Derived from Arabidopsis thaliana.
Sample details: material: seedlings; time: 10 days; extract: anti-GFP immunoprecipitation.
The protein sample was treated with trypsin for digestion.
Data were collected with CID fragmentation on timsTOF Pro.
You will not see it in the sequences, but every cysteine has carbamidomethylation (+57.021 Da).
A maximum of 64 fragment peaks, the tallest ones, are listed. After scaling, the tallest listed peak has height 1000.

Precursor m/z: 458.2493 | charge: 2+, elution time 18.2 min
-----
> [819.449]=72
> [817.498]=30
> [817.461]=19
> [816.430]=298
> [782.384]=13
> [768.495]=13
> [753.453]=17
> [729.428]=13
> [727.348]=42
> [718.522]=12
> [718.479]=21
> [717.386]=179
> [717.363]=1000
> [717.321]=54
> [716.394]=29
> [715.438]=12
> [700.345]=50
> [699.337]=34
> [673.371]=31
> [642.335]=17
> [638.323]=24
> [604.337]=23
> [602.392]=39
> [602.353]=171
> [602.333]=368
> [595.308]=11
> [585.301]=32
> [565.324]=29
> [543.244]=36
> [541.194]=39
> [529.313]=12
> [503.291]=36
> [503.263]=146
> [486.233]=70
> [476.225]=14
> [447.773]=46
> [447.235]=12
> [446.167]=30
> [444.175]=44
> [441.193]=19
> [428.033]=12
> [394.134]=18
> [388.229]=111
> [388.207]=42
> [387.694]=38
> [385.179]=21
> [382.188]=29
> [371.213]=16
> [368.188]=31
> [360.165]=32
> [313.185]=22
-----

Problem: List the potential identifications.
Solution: VVDVDNVR
Posterior probability: 0.99

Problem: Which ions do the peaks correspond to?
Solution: [(444.175, "DVDN internal"), (486.233, "y4-NH3"), (503.263, "y4"), (585.301, "y5-NH3"), (602.333, "y5"), (717.363, "y6"), (816.430, "y7")]

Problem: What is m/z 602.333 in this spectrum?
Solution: At m/z 602.333: y5, corresponding to the last 5 residues (VDNVR), charge 1+.

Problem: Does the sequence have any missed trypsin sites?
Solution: None.

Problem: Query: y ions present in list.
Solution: y4, y5, y6 and y7.

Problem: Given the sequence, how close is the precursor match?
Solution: We calculate m/z 458.2483, so the error is +2.1 ppm.